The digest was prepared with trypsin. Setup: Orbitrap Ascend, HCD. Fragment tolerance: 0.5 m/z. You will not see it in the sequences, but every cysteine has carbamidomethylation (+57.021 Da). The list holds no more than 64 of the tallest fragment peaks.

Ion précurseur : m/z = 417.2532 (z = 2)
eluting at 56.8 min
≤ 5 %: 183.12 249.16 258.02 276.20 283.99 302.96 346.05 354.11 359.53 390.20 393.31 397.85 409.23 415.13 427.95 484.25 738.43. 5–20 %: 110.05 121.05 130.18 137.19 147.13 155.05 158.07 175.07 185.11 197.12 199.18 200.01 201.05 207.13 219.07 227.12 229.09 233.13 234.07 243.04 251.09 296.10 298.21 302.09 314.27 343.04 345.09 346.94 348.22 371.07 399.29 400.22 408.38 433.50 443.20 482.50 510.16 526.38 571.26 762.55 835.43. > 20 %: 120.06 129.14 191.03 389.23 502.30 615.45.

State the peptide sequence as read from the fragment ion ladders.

The precursor ion (m/z 417.2532, charge 2+) has a neutral mass of 832.492 Da.

y ladder (C-terminus first), start = water + proton (19.018):
y ion 155.05: +136.03 = unidentified residues
y ion 302.09: +147.04 = F
y ion 389.23: +87.14 = S
y ion 502.30: +113.07 = L/I
y ion 615.45: +113.15 = L/I
y ion 762.55: +147.10 = F
MH+ - last y ion: 70.95 = A

The steps fix AFLLSF[gap 136.03], where a mass stands for residues that they leave open. Mass does not tell L from I, so L stands for either.

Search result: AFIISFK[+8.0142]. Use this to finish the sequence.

136.03 Da is K[+8.0142], whose residues add up to 136.109.
Peptide mass: 832.494 Da (calculated).

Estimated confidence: secure, 99%
Peak annotations: 155.05: y1, 302.09: y2, 389.23: y3, 502.30: y4, 615.45: y5, 762.55: y6, 219.07: b2, 137.19: y1-18, 484.25: y4-18, 201.05: b2-18, 314.27: b3-18, 191.03: a2, 120.06: imm(F), 390.20: y3 13C